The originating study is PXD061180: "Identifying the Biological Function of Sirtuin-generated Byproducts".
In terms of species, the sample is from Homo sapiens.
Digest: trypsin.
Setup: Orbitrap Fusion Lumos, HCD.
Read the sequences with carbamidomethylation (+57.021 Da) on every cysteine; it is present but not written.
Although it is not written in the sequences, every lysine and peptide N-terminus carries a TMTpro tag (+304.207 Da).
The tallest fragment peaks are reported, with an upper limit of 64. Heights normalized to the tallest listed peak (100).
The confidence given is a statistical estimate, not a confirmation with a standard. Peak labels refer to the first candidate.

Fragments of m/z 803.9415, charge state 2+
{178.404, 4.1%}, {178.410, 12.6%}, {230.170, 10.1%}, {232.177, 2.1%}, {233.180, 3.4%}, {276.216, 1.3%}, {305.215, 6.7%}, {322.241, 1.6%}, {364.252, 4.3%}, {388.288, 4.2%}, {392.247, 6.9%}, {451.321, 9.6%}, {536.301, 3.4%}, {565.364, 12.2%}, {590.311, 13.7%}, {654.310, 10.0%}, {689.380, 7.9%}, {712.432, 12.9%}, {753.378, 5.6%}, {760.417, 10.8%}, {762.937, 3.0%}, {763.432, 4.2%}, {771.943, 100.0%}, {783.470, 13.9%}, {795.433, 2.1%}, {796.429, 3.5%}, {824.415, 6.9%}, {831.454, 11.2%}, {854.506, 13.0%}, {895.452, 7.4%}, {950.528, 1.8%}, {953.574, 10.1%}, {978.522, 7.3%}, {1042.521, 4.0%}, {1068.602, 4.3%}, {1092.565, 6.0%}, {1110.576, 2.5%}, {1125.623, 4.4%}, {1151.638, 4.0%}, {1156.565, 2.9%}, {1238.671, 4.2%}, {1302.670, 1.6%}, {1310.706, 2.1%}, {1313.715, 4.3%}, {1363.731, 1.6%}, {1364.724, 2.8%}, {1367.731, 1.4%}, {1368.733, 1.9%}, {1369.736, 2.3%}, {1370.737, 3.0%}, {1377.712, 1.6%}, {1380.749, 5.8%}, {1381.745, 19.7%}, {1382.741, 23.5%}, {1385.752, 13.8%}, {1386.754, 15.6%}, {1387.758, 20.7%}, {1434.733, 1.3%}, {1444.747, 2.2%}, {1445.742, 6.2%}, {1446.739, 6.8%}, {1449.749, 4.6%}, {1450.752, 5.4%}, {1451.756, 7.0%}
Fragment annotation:
451.321 y1
565.364 y2
712.432 y3
783.470 y4
854.506 y5
953.574 y6
1068.602 y7
392.247 b1
654.310 b3
753.378 b4
824.415 b5
895.452 b6
1042.521 b7
1156.565 b8
1151.638 y8-CH4SO
590.311 b3-CH4SO
689.380 b4-CH4SO
760.417 b5-CH4SO
831.454 b6-CH4SO
978.522 b7-CH4SO
1092.565 b8-CH4SO
364.252 a1
771.943 parent-CH4SO^2+
795.433 parent-NH3^2+
305.215 whole tag
Peptide: SM[Oxidation]DVAAFNK
Confidence in the match: 99%
Chemical formula: C58[13C]14H117N13[15N]4O21S
Monoisotopic mass: 1605.8682 Da
Error: +0.2 ppm
Share of listed intensity explained: 57%
From protein: Elongation factor 1-beta (EEF1B2, P24534)
Taxon: Homo sapiens
Stretches of unproven order: none